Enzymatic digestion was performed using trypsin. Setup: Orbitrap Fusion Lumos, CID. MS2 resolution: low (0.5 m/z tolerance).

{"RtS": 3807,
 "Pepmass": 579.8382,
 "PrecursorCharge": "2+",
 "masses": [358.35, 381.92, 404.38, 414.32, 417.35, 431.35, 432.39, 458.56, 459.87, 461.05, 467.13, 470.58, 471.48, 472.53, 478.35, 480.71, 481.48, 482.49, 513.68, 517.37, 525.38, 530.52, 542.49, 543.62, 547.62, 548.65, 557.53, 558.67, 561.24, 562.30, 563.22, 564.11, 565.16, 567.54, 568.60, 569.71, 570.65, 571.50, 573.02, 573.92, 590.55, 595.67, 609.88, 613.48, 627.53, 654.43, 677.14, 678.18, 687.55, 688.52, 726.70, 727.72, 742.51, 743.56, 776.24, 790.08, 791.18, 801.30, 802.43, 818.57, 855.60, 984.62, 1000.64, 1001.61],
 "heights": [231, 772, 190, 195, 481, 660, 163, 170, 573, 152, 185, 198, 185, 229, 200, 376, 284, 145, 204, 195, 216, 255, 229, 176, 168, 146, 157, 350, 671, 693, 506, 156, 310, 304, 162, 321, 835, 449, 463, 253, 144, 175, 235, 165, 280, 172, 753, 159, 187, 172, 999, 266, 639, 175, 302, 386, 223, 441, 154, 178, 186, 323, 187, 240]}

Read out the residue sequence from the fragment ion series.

Charge 2+ and m/z 579.8382 put the neutral mass of the precursor at 1157.662 Da.

b ladder from the N-terminus, baseline proton = 1.007:
b1 358.35: +357.34 = Q with the terminal +229.16
b3 542.49: +184.14 = possibly A + L/I, or P + S
b4 613.48: +70.99 = A
b5 742.51: +129.03 = E
b6 855.60: +113.09 = L/I
b7 984.62: +129.02 = E
From the last b ion to the whole peptide (MH+, less water): 156.04 = R

Reading, N- to C-terminus: [+229.1629]-Q<184.14>AELER (unresolved stretches are given as masses). L stands for leucine or isoleucine, which have the same mass.

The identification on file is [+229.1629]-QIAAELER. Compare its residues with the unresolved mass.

184.14 = IA (calculated 184.121)
Peptide mass: 1157.661 Da (calculated).

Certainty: 0.98
Labelled peaks:
m/z 358.35: b1+
m/z 417.35: y3+
m/z 525.38: b3-NH3+
m/z 542.49: b3+
m/z 570.65: p-H2O++
m/z 613.48: b4+
m/z 742.51: b5+
m/z 743.56: b5+ 13C
m/z 801.30: y7+
m/z 802.43: y7+ 13C
m/z 855.60: b6+
m/z 984.62: b7+